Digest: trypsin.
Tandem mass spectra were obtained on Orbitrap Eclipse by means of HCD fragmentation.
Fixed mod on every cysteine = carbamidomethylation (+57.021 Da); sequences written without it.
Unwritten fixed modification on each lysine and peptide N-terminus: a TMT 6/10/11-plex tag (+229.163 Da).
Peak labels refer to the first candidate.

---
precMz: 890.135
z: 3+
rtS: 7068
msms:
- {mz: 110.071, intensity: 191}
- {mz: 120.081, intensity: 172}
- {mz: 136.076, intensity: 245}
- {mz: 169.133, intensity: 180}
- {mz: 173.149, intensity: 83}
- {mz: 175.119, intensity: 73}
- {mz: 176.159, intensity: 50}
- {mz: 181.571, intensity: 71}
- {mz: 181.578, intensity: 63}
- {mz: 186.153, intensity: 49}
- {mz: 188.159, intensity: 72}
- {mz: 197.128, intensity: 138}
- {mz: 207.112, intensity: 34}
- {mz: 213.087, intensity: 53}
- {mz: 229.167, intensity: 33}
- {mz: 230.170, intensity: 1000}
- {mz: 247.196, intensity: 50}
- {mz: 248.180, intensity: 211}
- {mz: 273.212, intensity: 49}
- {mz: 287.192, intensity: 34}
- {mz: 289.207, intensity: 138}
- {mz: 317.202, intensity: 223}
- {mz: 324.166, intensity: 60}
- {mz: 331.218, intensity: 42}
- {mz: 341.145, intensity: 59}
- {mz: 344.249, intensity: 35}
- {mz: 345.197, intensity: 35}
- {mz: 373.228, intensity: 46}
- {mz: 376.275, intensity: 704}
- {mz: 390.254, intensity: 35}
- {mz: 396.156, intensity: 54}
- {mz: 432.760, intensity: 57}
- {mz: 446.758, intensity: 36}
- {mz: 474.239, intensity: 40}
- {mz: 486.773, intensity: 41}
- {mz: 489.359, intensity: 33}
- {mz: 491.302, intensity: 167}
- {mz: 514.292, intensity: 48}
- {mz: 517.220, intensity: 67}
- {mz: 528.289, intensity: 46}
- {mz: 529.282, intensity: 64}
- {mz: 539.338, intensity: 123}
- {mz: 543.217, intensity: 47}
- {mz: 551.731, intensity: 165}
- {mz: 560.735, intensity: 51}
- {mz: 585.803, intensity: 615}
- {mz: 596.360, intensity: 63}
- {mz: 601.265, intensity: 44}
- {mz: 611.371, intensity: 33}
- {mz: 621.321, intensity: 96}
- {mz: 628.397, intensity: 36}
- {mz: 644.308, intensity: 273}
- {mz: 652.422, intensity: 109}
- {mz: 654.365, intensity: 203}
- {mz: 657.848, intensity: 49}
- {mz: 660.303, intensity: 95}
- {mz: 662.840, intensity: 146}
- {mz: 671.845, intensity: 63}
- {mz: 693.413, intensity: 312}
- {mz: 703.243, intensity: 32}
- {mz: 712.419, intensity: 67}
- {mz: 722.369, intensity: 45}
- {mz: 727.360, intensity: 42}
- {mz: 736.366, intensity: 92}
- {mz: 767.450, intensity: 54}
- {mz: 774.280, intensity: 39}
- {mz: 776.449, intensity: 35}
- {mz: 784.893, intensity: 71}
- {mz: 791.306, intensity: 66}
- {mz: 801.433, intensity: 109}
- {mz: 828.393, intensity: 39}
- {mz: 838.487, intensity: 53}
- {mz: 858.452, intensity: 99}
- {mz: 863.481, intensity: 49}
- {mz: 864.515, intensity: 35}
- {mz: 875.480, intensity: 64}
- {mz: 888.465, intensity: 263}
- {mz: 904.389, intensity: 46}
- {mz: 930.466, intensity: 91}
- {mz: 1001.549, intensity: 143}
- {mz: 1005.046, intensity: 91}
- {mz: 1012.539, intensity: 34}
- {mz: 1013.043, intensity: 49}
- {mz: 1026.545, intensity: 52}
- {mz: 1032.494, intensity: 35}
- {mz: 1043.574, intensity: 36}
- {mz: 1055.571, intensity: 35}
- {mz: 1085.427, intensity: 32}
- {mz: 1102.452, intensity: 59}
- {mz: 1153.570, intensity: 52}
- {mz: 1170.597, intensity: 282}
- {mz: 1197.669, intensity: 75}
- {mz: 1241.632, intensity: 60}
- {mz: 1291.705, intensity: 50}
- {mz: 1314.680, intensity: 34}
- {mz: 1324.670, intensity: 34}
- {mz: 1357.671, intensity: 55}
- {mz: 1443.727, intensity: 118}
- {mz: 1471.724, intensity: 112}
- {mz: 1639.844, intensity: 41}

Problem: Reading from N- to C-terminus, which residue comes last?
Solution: The residue is lysine (K).

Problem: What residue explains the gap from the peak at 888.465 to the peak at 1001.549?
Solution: Gap 113.084: leucine or isoleucine (L/I), residue mass 113.084.

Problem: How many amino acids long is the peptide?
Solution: Residue count: 18.

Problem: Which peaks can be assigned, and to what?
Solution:
| m/z | ion |
|---|---|
| 376.275 | y1 |
| 491.302 | y2 |
| 654.365 | y3 |
| 801.433 | y4 |
| 888.465 | y5 |
| 1001.549 | y6 |
| 1197.669 | y8 |
| 628.397 | b3 |
| 446.758 | b5^2 |
| 1055.571 | b6 |
| 528.289 | b6^2 |
| 1170.597 | b7 |
| 585.803 | b7^2 |
| 1241.632 | b8 |
| 621.321 | b8^2 |
| 671.845 | b9^2 |
| 1471.724 | b10 |
| 736.366 | b10^2 |
| 784.893 | b11^2 |
| 611.371 | b3-NH3 |
| 712.419 | b4-NH3 |
| 875.480 | b5-NH3 |
| 1153.570 | b7-NH3 |
| 1324.670 | b9-H2O |
| 662.840 | b9-H2O^2 |
| 727.360 | b10-H2O^2 |
| 1443.727 | a10 |
| 120.081 | immonium F |
| 136.076 | immonium Y |
| 230.170 | whole tag |

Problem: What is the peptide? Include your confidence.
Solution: RLETYYN[+0.9840]ATEPVISFYDK - confident